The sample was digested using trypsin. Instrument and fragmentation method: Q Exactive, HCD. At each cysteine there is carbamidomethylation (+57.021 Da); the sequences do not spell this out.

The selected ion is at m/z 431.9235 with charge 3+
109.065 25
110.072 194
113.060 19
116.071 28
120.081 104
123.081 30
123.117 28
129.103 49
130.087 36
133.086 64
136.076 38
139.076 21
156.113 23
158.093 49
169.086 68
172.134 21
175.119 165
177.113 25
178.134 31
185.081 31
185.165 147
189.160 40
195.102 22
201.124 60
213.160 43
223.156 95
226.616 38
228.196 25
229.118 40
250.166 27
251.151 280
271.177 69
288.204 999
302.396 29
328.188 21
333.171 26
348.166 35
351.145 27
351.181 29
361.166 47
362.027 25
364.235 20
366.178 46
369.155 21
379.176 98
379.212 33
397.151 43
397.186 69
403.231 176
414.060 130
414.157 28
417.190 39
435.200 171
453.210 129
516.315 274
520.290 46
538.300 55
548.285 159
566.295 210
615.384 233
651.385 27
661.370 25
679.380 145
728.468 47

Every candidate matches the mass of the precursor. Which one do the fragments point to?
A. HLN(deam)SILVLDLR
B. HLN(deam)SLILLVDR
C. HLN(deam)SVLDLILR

A, i.e. HLN(deam)SILVLDLR. Ion types: b and y; matched: 11 for A, 8 for B and 5 for C.

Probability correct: 99%
Identified fragments: 110.072: H immonium; 158.093: y1-NH3; 175.119: y1; 185.165: int. LV-CO; 201.124: int. SI; 213.160: int. LV; 223.156: a2; 229.118: int. LN(deam); 251.151: b2; 271.177: y2-NH3; 288.204: y2; 328.188: int. VLD; 348.166: b3-H2O; 366.178: b3; 403.231: y3; 435.200: b4-H2O; 453.210: b4; 516.315: y4; 538.300: a5; 548.285: b5-H2O; 566.295: b5; 615.384: y5; 651.385: a6; 661.370: b6-H2O; 679.380: b6; 728.468: y6